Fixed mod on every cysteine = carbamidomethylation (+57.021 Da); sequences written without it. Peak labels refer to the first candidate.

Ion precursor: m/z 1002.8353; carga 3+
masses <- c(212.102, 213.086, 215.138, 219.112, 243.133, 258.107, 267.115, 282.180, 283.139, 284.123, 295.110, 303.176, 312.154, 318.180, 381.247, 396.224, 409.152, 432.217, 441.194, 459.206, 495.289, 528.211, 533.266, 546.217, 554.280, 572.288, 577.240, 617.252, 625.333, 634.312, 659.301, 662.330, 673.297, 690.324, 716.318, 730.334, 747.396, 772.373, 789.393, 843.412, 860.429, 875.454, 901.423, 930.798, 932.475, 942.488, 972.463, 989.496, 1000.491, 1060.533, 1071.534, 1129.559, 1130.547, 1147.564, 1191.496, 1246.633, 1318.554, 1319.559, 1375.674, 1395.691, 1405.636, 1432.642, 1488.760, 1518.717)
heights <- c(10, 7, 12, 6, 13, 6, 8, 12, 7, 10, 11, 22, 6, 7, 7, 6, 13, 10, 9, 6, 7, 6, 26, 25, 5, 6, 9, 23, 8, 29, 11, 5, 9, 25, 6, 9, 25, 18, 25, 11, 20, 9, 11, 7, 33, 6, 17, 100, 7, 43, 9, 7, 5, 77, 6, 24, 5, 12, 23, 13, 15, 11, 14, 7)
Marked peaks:
m/z 212.102: internal NP
m/z 213.086: internal PD
m/z 215.138: internal LT
m/z 219.112: internal AF
m/z 243.133: internal IE
m/z 258.107: internal EQ
m/z 267.115: a2
m/z 282.180: internal PAI
m/z 283.139: internal NPA
m/z 284.123: internal APD
m/z 295.110: b2
m/z 303.176: y2
m/z 381.247: internal PAIV
m/z 396.224: internal NPAI
m/z 409.152: b3
m/z 432.217: y3
m/z 533.266: y4
m/z 546.217: internal PDAFD
m/z 577.240: b5
m/z 634.312: y5
m/z 659.301: internal PDAFDI
m/z 662.330: a6
m/z 673.297: b6-NH3
m/z 690.324: b6
m/z 747.396: y6
m/z 772.373: b7-NH3
m/z 789.393: b7
m/z 860.429: b8
m/z 875.454: y7
m/z 932.475: y8
m/z 972.463: y9-NH3
m/z 989.496: y9
m/z 1060.533: y10
m/z 1129.559: y11-H2O
m/z 1130.547: y11-NH3
m/z 1147.564: y11
m/z 1246.633: y12
m/z 1375.674: y13
m/z 1405.636: b13
m/z 1488.760: y14
m/z 1518.717: b14
Leading candidate: YMNPAIVAPDAFDIIEVSAGGQLTTEQR
Probability correct: 0.99
Next best: -
Calculated mass: 3005.4804 Da; Bonds covered: 20 of 27; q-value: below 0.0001; Order taken from the database: Y1-M2, P4-A5, P9-D13, Q27-R28

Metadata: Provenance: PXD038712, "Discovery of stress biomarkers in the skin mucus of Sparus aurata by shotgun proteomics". The sample derives from Sparus aurata. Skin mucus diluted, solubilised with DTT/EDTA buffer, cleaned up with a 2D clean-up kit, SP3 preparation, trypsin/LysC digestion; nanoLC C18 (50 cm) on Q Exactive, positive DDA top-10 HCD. Experimental condition: material: skin mucus; treatment: hypoxia. Digested with trypsin. What were the spectra measured on? Q Exactive.